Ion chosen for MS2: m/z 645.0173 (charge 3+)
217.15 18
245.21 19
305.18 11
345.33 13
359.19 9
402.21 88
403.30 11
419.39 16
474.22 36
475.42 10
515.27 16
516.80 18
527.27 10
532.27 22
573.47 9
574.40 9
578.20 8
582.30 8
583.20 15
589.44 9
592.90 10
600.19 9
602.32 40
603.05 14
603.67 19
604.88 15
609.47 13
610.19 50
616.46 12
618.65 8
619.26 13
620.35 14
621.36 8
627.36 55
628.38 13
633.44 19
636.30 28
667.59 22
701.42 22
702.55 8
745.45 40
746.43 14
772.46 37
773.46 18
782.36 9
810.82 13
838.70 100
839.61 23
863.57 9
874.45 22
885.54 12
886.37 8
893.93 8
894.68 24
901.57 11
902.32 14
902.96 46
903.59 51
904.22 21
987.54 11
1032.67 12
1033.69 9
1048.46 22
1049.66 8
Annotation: 474.22 (y4), 602.32 (y5), 701.42 (y6), 772.46 (y7), 885.54 (y8), 1032.67 (y9), 516.80 (y9++), 610.19 (y11++), 667.59 (y12++), 838.70 (y16++), 902.96 (y17++), 600.19 (b6), 1048.46 (b10), 582.30 (b6-H2O), 583.20 (b6-NH3), 475.42 (y4 isotope), 702.55 (y6 isotope), 773.46 (y7 isotope), 886.37 (y8 isotope), 1033.69 (y9 isotope)
Plausible peptides: {"KEGGLDDSVFIAVKEIGR": "99%"}
Modifications: none; Calculated mass: 1932.0316 Da; Precursor mass error: -0.8 ppm; Explained intensity: 39%; Backbone bonds with an ion: 10 of 17; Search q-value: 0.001; Protein match: PDZ domain-containing protein 8 (Pdzd8, B9EJ80); Precursor neutral mass: 1932.030 Da; Order not fixed by the main ion series: G3-D6, S8-V9, E15-R18

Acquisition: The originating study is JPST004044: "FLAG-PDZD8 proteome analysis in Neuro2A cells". The biological source of the sample is Mus musculus. The peptides come from proteins digested with trypsin. Instrument: LTQ Orbitrap. Expect fragment mass errors of up to 0.5 m/z.